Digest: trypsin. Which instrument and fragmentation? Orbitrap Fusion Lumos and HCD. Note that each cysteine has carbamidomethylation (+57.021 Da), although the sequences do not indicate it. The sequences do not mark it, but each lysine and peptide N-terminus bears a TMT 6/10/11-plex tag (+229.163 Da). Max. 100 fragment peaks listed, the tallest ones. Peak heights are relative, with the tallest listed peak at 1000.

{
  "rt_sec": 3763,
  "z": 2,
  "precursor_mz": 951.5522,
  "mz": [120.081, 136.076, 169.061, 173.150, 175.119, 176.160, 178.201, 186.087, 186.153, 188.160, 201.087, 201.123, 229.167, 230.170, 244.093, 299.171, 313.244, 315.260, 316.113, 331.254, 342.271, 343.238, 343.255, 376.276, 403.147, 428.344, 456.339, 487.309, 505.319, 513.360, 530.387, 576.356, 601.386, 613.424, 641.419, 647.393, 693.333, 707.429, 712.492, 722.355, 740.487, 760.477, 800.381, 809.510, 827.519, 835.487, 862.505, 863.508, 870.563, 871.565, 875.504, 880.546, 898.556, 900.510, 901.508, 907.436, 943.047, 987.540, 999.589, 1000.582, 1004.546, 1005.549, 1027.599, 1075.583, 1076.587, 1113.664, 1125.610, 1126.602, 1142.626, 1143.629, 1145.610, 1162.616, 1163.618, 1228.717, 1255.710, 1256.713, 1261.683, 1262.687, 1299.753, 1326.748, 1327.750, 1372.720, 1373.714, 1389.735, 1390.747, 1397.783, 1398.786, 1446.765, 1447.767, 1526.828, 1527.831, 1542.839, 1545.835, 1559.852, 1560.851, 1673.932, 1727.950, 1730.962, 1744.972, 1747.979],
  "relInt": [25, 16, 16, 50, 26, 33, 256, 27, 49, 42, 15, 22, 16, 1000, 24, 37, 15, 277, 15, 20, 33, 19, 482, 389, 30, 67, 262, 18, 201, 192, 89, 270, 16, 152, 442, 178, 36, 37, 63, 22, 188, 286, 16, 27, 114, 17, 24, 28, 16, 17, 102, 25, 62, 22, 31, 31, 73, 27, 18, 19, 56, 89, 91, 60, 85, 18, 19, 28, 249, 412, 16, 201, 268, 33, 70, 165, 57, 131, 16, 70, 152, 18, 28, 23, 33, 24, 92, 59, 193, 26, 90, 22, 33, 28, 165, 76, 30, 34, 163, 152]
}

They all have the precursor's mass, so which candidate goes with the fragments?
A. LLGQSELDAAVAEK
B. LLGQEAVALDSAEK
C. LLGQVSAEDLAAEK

C (LLGQVSAEDLAAEK). b and y ion matches: 14 for A, 14 for B and 26 for C.

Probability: 99%
Peaks accounted for: internal GQ 186.087, internal AE 201.087, cleaved tag 230.170, internal LGQ 299.171, a1 315.260, internal AED 316.113, b1 343.255, y1 376.276, internal SAED 403.147, a2 428.344, b2 456.339, y2-H2O 487.309, y2 505.319, b3 513.360, y3 576.356, a4 613.424, b4 641.419, y4 647.393, a5 712.492, b5 740.487, y5 760.477, b6-H2O 809.510, b6 827.519, a7 870.563, a7 M+1 871.565, y6 875.504, b7-H2O 880.546, b7 898.556, precursor-NH3(2+) 943.047, y7 1004.546, b8 1027.599, y8 1075.583, b9 1142.626, y9 1162.616, y9 M+1 1163.618, b10 1255.710, y10 1261.683, b11 1326.748, y11-NH3 1372.720, y11-NH3 M+1 1373.714, y11 1389.735, y11 M+1 1390.747, b12 1397.783, y12 1446.765, b13 1526.828, y13 1559.852